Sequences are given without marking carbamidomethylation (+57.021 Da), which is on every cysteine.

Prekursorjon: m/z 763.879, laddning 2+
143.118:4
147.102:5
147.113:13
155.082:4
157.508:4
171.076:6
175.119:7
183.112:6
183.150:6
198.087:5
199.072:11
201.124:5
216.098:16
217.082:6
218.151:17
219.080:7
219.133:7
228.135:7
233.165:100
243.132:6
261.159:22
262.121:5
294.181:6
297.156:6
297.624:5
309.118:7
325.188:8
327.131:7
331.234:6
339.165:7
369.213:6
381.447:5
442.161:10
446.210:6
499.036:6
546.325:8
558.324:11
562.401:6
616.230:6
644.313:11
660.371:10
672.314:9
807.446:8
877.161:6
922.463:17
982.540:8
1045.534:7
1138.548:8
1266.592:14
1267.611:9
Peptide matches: {"FIESQDFNTNIAK": 0.99}
Modified residues: none; Calculated mass: 1525.7413 Da; Intensity explained: 56%; Backbone bonds with an ion: 8 of 12; Observed mass: 1525.743 Da
Assigned peaks:
147.113	y1
198.087	int(SQ-H2O)
199.072	int(ES-H2O)
201.124	y2-NH3
216.098	int(SQ)
217.082	int(ES)
218.151	y2
228.135	int(NI)
233.165	a2
243.132	int(IE)
261.159	b2
262.121	int(FN)
331.234	y3
546.325	y5
660.371	y6
807.446	y7
922.463	y8
1266.592	y11

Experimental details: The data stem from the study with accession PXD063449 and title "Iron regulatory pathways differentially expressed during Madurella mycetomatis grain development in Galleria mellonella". Sample from Madurella mycetomatis. Experimental condition: strain: MM55; material: mycelia; treatment: iron limitation; time: 7 days; medium: iron-deplete yeast nitrogen base with glucose and glutamine, pH 6.5; extract: SDS lysate, FASP tryptic digest. Peptides were generated by digestion with trypsin. Mass spectrometer Q Exactive, fragmentation HCD.